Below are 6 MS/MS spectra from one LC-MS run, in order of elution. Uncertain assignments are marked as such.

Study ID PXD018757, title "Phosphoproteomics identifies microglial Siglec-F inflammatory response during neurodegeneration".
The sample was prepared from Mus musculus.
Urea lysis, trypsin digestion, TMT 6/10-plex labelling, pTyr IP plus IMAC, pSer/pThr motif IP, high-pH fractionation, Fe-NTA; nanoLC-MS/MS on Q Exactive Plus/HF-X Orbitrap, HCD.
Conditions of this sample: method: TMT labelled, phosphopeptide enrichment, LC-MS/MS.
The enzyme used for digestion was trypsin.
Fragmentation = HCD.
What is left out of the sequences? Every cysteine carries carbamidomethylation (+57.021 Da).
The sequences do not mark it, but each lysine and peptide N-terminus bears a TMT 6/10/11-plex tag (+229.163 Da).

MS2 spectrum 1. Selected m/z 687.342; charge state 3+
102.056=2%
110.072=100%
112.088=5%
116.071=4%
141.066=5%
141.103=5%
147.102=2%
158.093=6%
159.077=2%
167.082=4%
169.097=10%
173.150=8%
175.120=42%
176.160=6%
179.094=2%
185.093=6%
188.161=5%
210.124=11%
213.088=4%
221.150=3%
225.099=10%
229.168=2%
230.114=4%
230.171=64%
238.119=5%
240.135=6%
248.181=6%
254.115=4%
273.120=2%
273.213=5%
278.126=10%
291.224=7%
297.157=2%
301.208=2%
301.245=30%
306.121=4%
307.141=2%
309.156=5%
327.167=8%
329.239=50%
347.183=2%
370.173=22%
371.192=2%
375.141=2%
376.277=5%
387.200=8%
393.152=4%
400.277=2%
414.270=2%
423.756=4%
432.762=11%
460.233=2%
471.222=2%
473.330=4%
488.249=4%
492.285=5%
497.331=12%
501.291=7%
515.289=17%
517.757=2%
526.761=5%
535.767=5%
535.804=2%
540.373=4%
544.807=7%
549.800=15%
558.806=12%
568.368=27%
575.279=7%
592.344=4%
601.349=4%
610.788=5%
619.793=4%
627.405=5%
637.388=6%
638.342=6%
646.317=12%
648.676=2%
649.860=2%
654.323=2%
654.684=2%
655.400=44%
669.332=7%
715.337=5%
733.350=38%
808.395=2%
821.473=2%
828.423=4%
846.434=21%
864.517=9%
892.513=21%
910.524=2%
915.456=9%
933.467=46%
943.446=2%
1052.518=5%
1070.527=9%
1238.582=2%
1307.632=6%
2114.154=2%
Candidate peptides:
* VPAASPS(ph)AHSISASTPDR, probability 0.99
Modifications: phosphorylation on S7
Calculated monoisotopic mass: 2058.9938 Da
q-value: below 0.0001
Fragment ions: 110.072 [H immonium]; 230.171 [intact tag]; 329.239 [b1]; 933.467 [y9]; 655.400 [b5]; 175.120 [y1]; 733.350 [y7]; 301.245 [a1]; 568.368 [b4]; 370.173 [y3-NH3]; 846.434 [y8]; 892.513 [b8-H3PO4]; 515.289 [b9-H3PO4²⁺]; 497.331 [b3]; 558.806 [b10-H3PO4²⁺]; 646.317 [y6]; 169.097 [internal PA]; 225.099 [internal HS]; 915.456 [y9-H2O]; 1070.527 [y10]; 387.200 [y3]; 327.167 [internal PAAS]; 575.279 [y5]; 158.093 [y1-NH3]; 637.388 [b5-H2O]; 1307.632 [y13-H3PO4]; 240.135 [internal PAA]; 185.093 [internal SP]; 141.103 [internal PA-CO]; 1052.518 [y10-H2O]; 627.405 [a5]; 141.066 [internal AS-H2O]; 112.088 [R-NH3 immonium]; 535.767 [y10²⁺]; 526.761 [y10-H2O²⁺]; 715.337 [y7-H2O]; 488.249 [y4]; 828.423 [y8-H2O]; 230.114 [internal AAS]; 540.373 [a4]; 213.088 [internal PD]; 167.082 [internal SP-H2O]; 273.120 [y2-NH3]; 654.323 [y13-H3PO4²⁺]; 821.473 [b7-H3PO4]; 654.684 [precursor-H3PO4³⁺]; 943.446 [b17²⁺]; 471.222 [y4-NH3]; 159.077 [internal AS]

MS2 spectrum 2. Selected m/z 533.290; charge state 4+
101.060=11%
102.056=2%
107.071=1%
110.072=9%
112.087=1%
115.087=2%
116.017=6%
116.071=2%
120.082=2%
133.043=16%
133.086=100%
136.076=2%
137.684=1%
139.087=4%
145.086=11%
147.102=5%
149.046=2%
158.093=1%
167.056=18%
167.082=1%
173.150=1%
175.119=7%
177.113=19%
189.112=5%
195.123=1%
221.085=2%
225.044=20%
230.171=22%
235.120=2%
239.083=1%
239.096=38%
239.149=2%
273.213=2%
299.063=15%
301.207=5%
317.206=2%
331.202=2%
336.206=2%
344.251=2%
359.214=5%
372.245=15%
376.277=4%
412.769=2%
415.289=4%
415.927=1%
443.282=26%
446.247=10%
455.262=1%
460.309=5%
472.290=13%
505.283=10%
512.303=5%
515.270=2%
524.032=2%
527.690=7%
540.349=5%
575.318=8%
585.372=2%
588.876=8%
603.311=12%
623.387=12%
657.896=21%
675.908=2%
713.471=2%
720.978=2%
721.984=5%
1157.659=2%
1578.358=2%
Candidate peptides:
* AAACPSS(ph)PHKIPLSR, probability 0.98
Modifications: phosphorylation on S7
Calculated monoisotopic mass: 2129.1222 Da
Fragment ions: 443.282 [b3]; 230.171 [intact tag]; 133.043 [C(cam) immonium]; 372.245 [b2]; 472.290 [y4]; 623.387 [y9-H3PO4²⁺]; 603.311 [b4]; 110.072 [H immonium]; 588.876 [y8²⁺]; 575.318 [a4]; 175.119 [y1]; 301.207 [b1]; 540.349 [y7²⁺]; 415.289 [a3]; 273.213 [a1]; 344.251 [a2]; 585.372 [y5]; 112.087 [R-NH3 immonium]; 455.262 [y4-NH3]; 158.093 [y1-NH3]

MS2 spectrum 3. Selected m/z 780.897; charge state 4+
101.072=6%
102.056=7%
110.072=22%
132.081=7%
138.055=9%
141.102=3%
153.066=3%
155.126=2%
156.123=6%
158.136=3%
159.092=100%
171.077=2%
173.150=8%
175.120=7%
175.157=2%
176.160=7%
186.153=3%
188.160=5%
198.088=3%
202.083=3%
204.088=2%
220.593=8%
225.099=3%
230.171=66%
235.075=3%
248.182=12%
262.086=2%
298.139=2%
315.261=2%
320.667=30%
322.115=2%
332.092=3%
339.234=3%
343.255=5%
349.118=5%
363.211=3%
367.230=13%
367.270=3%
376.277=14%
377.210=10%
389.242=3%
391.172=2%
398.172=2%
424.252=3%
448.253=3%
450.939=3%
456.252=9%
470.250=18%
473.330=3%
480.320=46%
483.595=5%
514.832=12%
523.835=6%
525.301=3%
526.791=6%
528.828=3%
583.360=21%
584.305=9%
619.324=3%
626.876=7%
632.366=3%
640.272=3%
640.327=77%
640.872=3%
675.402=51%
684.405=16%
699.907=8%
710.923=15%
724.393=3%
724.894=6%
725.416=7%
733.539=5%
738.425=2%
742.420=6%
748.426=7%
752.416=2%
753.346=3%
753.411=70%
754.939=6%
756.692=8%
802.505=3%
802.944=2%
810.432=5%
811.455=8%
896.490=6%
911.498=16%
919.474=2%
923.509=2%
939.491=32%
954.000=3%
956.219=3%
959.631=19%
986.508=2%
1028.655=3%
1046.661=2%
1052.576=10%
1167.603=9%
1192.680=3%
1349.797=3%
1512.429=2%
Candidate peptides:
* HGTDLWIDSM(ox)NSAPSHS(ph)PEKK, probability 0.75
* HGTDLWIDSM(ox)NSAPS(ph)HSPEKK, probability 0.25
The doubt is over which residue is modified.
Fragment ions (best match): 159.092 [W immonium]; 640.327 [b4]; 753.411 [b5]; 230.171 [intact tag]; 675.402 [y8-H3PO4²⁺]; 480.320 [y4²⁺]; 939.491 [b6]; 320.667 [b4²⁺]; 110.072 [H immonium]; 583.360 [y6-H3PO4²⁺]; 959.631 [y4]; 470.250 [b6²⁺]; 911.498 [a6]; 710.923 [y9-H3PO4²⁺]; 376.277 [y1]; 367.230 [b1]; 514.832 [y5-H3PO4²⁺]; 377.210 [b5²⁺]; 1052.576 [b7]; 584.305 [b8²⁺]; 1167.603 [b8]; 811.455 [y11-H3PO4²⁺]; 626.876 [y7-H3PO4²⁺]; 725.416 [a5]; 102.056 [E immonium]; 526.791 [b7²⁺]; 349.118 [internal SM(ox)N]; 733.539 [y2]; 235.075 [internal SM(ox)]; 525.301 [b3]; 724.393 [y8²⁺]; 1028.655 [y5-H3PO4]; 1349.797 [y8-H3PO4]; 424.252 [b2]; 202.083 [internal NS]; 367.270 [y2²⁺]; 339.234 [a1]; 225.099 [internal SH]; 262.086 [internal M(ox)N]

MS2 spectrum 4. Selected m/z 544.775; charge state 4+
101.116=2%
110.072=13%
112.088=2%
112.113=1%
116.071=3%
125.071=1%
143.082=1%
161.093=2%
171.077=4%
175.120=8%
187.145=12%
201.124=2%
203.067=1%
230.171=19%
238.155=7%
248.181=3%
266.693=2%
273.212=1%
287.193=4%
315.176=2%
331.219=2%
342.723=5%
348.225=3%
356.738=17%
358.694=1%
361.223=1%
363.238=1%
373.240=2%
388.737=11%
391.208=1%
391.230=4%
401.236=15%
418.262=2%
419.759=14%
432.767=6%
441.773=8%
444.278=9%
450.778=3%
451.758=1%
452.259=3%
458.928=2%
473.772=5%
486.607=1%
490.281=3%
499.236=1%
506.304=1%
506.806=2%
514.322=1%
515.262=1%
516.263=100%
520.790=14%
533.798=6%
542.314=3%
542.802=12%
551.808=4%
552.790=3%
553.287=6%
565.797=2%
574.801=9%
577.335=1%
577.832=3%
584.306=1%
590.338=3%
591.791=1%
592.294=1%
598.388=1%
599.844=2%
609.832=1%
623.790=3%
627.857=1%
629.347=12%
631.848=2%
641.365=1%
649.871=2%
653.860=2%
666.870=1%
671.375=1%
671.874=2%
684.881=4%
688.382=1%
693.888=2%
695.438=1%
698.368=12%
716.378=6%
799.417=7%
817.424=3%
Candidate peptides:
* GNDLSTISDTS(ph)PM(ox)KR, probability 0.80
* GNDLSTISDT(ph)SPM(ox)KR, probability 0.15
The doubt is over which residue is modified.
Fragment ions (best match): 516.263 [b3]; 230.171 [intact tag]; 356.738 [y4-CH4SO²⁺]; 401.236 [b2]; 629.347 [b4]; 698.368 [b5-H2O]; 388.737 [y4²⁺]; 574.801 [y8-H3PO4²⁺]; 175.120 [y1]; 799.417 [b6-H2O]; 716.378 [b5]; 473.772 [y6-H3PO4²⁺]; 287.193 [b1]; 623.790 [y8²⁺]; 817.424 [b6]; 373.240 [a2]; 201.124 [internal LS]; 112.088 [R-NH3 immonium]; 266.693 [y2²⁺]; 688.382 [a5]; 499.236 [b3-NH3]; 592.294 [y8-CH4SO²⁺+i]; 591.791 [y8-CH4SO²⁺]; 203.067 [internal SD]

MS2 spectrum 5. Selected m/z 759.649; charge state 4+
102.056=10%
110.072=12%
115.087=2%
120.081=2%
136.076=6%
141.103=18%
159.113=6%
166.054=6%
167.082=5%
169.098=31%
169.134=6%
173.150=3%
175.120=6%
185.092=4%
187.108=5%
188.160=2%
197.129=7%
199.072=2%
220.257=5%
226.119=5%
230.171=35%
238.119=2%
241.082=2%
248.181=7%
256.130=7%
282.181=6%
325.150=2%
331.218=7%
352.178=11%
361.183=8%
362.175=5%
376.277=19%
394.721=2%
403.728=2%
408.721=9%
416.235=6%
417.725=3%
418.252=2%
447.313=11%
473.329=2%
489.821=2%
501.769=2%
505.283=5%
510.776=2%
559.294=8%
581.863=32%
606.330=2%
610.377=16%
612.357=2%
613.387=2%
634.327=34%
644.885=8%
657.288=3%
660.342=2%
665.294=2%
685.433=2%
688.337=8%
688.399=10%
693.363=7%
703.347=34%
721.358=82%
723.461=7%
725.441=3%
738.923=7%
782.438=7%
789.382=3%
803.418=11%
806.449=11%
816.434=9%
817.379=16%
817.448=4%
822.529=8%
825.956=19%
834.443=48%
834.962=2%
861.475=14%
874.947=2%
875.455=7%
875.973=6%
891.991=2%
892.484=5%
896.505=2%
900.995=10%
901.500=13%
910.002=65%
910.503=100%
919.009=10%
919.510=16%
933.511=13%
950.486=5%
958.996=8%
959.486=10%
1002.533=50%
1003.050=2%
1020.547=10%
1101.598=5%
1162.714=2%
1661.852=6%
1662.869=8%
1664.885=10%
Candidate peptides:
* TSSESIVSVPASSTSGS(ph)PSRVIYAK, probability 0.99
Modifications: phosphorylation on S17
Calculated monoisotopic mass: 3034.5630 Da
Fragment ions: 910.503 [y16-H3PO4²⁺+i]; 721.358 [b5]; 910.002 [y16-H3PO4²⁺]; 1002.533 [b8-H2O]; 834.443 [b6]; 230.171 [intact tag]; 703.347 [b5-H2O]; 634.327 [b4]; 581.863 [y8²⁺]; 169.098 [internal PA]; 376.277 [y1]; 825.956 [y14-H3PO4²⁺]; 141.103 [internal PA-CO]; 610.377 [y3]; 861.475 [y15-H3PO4²⁺]; 933.511 [b7]; 447.313 [y2]; 806.449 [a6]; 688.399 [y11-H3PO4²⁺]; 1020.547 [b8]; 102.056 [E immonium]; 816.434 [b6-H2O]; 822.529 [y5]; 644.885 [y10-H3PO4²⁺]; 958.996 [y16²⁺]; 1662.869 [y13+i]; 723.461 [y4]; 782.438 [y13-H3PO4²⁺]; 331.218 [b1]; 693.363 [a5]; 197.129 [internal VP]; 256.130 [internal PAS]; 738.923 [y12-H3PO4²⁺]; 1661.852 [y13]; 169.134 [internal VP-CO]; 159.113 [internal VS-CO]; 136.076 [Y immonium]; 1101.598 [b9-H2O]; 187.108 [internal VS]; 505.283 [b3]; 950.486 [y16-NH3²⁺]; 167.082 [internal PS-H2O]; 185.092 [internal PS]; 489.821 [y6²⁺]; 418.252 [b2]; 606.330 [a4]; 1162.714 [y8]; 238.119 [internal PAS-H2O]; 874.947 [y14²⁺]; 1003.050 [y18-H3PO4²⁺]

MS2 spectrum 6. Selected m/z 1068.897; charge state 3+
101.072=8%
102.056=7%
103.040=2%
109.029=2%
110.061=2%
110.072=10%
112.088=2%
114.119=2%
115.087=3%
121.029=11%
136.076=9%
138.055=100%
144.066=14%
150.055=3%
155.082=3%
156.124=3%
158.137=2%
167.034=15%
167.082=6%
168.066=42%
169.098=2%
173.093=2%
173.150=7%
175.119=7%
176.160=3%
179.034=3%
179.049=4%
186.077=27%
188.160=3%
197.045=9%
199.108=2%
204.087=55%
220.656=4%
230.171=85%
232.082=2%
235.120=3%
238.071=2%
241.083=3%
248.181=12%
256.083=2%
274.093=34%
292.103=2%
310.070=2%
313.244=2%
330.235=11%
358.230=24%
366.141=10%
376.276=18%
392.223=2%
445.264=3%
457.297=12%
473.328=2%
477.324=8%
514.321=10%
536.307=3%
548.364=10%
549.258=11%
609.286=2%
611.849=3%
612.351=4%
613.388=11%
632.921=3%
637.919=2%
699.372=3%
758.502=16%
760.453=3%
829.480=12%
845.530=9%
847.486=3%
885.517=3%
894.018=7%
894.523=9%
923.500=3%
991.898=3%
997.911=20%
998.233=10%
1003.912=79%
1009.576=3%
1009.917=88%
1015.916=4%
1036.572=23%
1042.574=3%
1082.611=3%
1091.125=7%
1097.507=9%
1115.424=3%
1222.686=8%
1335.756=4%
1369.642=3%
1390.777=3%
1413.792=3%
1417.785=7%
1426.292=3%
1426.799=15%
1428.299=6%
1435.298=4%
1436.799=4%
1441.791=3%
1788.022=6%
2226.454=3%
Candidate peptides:
* QVGVFS(ph)PARS(ph)PGTEEAKSPLATK, probability 0.85
Modifications: phosphorylation on S6 and phosphorylation on S10
Calculated monoisotopic mass: 3203.6601 Da
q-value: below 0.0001
Fragment ions: 230.171 [intact tag]; 358.230 [b1]; 376.276 [y1]; 758.502 [y5]; 829.480 [b6-H3PO4]; 457.297 [b2]; 330.235 [a1]; 613.388 [b4]; 514.321 [b3]; 548.364 [y3]; 894.523 [y13²⁺+i]; 845.530 [y6]; 477.324 [y2]; 101.072 [Q immonium]; 894.018 [y13²⁺]; 102.056 [E immonium]; 760.453 [b5]; 885.517 [y13-NH3²⁺]; 112.088 [R-NH3 immonium]